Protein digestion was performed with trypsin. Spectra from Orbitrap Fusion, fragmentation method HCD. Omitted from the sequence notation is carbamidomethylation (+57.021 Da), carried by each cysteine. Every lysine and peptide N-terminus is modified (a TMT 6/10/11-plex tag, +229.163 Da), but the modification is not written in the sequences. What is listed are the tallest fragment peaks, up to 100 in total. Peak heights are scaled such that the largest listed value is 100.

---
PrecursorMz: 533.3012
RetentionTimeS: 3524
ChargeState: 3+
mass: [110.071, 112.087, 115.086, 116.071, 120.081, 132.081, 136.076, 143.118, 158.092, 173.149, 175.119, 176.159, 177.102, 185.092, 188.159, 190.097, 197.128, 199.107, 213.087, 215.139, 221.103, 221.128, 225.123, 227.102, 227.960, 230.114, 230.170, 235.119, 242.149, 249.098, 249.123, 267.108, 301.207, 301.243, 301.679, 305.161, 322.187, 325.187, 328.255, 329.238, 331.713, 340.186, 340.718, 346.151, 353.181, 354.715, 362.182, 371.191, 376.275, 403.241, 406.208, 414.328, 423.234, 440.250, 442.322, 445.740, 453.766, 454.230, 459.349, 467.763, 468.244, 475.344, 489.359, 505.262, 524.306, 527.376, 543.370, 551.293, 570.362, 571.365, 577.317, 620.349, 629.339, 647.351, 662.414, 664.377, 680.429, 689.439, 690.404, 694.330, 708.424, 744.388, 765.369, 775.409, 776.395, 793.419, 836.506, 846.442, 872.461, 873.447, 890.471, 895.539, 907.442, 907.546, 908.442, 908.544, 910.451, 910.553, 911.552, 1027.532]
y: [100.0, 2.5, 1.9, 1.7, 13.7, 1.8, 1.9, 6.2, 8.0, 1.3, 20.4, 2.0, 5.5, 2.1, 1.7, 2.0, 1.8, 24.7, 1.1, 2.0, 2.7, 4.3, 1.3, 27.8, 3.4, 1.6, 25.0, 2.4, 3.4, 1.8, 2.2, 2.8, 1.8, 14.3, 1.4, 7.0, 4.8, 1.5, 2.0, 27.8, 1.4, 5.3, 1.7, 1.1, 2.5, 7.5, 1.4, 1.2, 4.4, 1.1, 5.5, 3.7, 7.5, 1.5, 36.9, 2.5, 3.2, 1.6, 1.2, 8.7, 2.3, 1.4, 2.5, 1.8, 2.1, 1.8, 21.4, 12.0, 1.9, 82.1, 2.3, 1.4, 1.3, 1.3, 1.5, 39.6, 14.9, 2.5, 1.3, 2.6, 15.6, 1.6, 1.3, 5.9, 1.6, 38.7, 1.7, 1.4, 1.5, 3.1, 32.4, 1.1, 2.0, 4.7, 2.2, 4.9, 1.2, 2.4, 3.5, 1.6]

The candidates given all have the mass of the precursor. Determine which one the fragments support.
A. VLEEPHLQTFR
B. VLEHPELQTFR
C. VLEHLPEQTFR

B

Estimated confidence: near certain, 99%
Assigned peaks: 175.12 [y1] | 322.19 [y2] | 423.23 [y3] | 551.29 [y4] | 664.38 [y5] | 793.42 [y6] | 890.47 [y7] | 445.74 [y7++] | 1027.53 [y8] | 329.24 [b1] | 442.32 [b2] | 571.37 [b3] | 708.42 [b4] | 354.72 [b4++] | 403.24 [b5++] | 467.76 [b6++] | 524.31 [b7++] | 158.09 [y1-NH3] | 305.16 [y2-NH3] | 406.21 [y3-NH3] | 647.35 [y5-NH3] | 775.41 [y6-H2O] | 776.40 [y6-NH3] | 872.46 [y7-H2O] | 873.45 [y7-NH3] | 505.26 [y8-H2O++] | 301.24 [a1] | 414.33 [a2] | 543.37 [a3] | 680.43 [a4] | 199.11 [internal PE-CO] | 221.13 [internal TF-CO] | 227.10 [internal PE] | 230.11 [internal QT] | 235.12 [internal HP] | 242.15 [internal LQ] | 249.10 [internal EH-H2O] | 249.12 [internal TF] | 267.11 [internal EH] | 340.19 [internal PEL] | 353.18 [internal ELQ-H2O] | 371.19 [internal ELQ] | 468.24 [internal PELQ] | 110.07 [H immonium] | 112.09 [R-NH3 immonium] | 120.08 [F immonium] | 230.17 [tag ion]